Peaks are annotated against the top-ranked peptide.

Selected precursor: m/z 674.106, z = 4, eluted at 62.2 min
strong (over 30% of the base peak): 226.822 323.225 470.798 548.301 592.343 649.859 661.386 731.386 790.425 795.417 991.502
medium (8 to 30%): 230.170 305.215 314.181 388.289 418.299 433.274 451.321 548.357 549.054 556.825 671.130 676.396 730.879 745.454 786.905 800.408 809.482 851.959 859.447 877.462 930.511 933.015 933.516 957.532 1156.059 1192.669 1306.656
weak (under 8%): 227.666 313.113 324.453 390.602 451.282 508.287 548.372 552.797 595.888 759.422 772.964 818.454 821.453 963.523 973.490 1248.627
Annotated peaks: {"intact tag": 305.215, "b(1)": 433.274, "y(5) 2+": 470.798, "y(4)": 508.287, "b(2)": 548.301, "y(7) 2+": 556.825, "y(8) 2+": 592.343, "y(9) 2+": 649.859, "b(3)": 661.386, "internal AGDK[+304.2071]": 676.396, "y(10) 2+": 731.386, "y(11)-NH3 2+": 786.905, "b(4)": 790.425, "y(11) 2+": 795.417, "y(12) 2+": 851.959, "b(5)-H2O": 859.447, "b(5)": 877.462, "b(6)-H2O": 973.490, "b(6)": 991.502}
Proposed peptide: [+304.2071]-QDIESNLQYDAGDK[+304.2071]GIYR
Assignment confidence: high
PTMs: a TMTpro tag on the N-terminus and a TMTpro tag on K14; Calculated mass: 2692.3954 Da; Explained intensity: 55%; Backbone bonds with an ion: 13 of 17; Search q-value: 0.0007; Precursor neutral mass: 2692.395 Da

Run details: Peptides were produced with trypsin as the protease. Instrument = Orbitrap Fusion Lumos.